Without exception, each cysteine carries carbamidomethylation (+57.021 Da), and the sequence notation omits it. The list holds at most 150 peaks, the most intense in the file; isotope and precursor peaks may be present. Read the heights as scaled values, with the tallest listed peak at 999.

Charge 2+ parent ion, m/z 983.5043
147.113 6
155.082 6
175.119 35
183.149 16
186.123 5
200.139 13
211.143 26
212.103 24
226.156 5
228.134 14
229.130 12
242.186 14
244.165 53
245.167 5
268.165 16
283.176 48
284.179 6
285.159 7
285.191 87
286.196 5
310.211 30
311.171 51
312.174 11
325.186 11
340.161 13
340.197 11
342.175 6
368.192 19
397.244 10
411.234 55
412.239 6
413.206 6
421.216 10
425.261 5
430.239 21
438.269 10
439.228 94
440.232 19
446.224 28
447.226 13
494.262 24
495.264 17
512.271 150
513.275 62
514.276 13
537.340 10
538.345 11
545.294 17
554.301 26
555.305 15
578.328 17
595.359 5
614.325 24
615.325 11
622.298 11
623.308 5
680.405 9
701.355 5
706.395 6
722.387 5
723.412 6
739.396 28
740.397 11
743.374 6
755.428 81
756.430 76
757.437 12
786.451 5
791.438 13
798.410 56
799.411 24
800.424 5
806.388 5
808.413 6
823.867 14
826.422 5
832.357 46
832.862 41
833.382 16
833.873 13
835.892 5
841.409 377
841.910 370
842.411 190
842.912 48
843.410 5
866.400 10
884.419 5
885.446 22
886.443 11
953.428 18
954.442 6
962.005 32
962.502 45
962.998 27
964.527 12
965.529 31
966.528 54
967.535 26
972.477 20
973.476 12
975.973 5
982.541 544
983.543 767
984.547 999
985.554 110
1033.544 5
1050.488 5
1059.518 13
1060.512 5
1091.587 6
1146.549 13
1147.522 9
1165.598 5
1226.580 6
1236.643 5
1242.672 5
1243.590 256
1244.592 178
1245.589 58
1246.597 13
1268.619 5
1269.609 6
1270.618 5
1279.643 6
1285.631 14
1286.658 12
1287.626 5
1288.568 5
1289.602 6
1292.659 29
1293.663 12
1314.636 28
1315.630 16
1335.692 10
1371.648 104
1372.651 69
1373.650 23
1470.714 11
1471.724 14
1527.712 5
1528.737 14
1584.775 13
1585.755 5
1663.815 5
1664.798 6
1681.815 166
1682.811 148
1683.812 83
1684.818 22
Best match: (+43.01)-LKPGGVGAPSSSSPSPSPSAR
ID confidence: 99%
Other candidates: none in contention
Modifications: carbamylation on the N-terminus; Monoisotopic mass: 1964.9916 Da; Share of listed intensity explained: 43%; Source protein: Symplekin (SYMPK, Q92797); Location: 1159-1179; Observed mass: 1964.994 Da
Assignments: y19++ 841.41; y19++ 13C 841.91; y13+ 1243.59; y19++ 13C2 842.41; y13+ 13C 1244.59; y19+ 1681.82; y19+ 13C 1682.81; y15+ 1371.65; PGGVGA internal 439.23; b2+ 285.19; y19+ 13C2 1683.81; y15+ 13C 1372.65; y13+ 13C2 1245.59; y8+ 798.41; PGGV internal 311.17; y19++ 13C3 842.91; KPG internal 283.18; y1+ 175.12; y14+ 1314.64; y8+ 13C 799.41; PGG internal 212.10; y6+ 614.33; y15+ 13C2 1373.65; y9+ 885.45; y19+ 13C3 1684.82; y4+ 430.24; y10+ 972.48; PGGVG internal 368.19; PGGVGA internal 13C 440.23; b6-NH3+ 578.33; y14+ 13C 1315.63; b2-NH3+ 268.17; VGA internal 228.13; y16+ 13C 1471.72; y11+ 1059.52; y18+ 1584.78; y13+ 13C3 1246.60; y12+ 1146.55; y2-NH3+ 229.13; y10+ 13C 973.48; KPGG internal 340.20; VGAP internal 325.19; y16+ 1470.71; y9+ 13C 886.44; PGGV internal 13C 312.17; y6+ 13C 615.33; y13++ 622.30; y19-NH3+ 1664.80; PG internal 155.08; KPG internal 13C 284.18; y13-NH3+ 1226.58; b8+ 723.41; b8-NH3+ 706.40; b18-H2O++ 808.41; y11+ 13C 1060.51; b6+ 595.36; b2+ 13C 286.20; y7+ 701.36; y19-H2O+ 1663.82; KP internal 226.16

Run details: Taxon: Homo sapiens. Recorded for this sample: strain: LoVo. Digestion: trypsin. Fragmentation was done with HCD.